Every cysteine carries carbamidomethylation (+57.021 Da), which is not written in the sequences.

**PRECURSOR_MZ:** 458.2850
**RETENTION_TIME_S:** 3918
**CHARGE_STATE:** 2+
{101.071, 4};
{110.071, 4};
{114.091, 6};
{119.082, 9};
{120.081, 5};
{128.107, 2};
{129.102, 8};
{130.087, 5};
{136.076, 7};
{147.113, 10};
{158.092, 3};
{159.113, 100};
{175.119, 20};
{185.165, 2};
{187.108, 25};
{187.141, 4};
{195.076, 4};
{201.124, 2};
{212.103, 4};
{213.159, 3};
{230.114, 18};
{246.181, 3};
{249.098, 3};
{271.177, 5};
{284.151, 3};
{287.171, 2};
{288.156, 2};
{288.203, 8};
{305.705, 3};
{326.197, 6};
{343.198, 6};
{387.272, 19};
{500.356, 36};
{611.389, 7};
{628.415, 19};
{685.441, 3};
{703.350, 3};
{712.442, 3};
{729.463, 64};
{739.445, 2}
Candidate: SVTQIVLR (prob. 0.99)
Precursor error: +0.6 ppm | Protein match: NADP-dependent oxidoreductase domain-containing protein (A0A8R2M1B2) | Protein's organism: Bombyx mori | Precursor neutral mass: 914.555 Da
Peak assignments:
175.119  y1
288.203  y2
387.272  y3
500.356  y4
628.415  y5
729.463  y6
187.108  b2
288.156  b3
158.092  y1-NH3
271.177  y2-NH3
611.389  y5-NH3
712.442  y6-NH3
159.113  a2
185.165  int. IV-CO
201.124  int. VT
212.103  int. TQ-H2O
213.159  int. IV
230.114  int. TQ
343.198  int. TQI
101.071  imm Q

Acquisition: The material is from Bombyx mori. Cryo-milled whole animals lysed in LDS/DTT, short NuPAGE gel run, in-gel trypsin digestion, C18 StageTips; 50 cm C18 nanoLC, Orbitrap Exploris 480, positive mode, top-20 DDA; MaxQuant LFQ. Experimental condition: material: whole animal; time: egg, freshly laid (white); stage: egg. The protease used was trypsin. These are HCD spectra acquired on Orbitrap Exploris 480.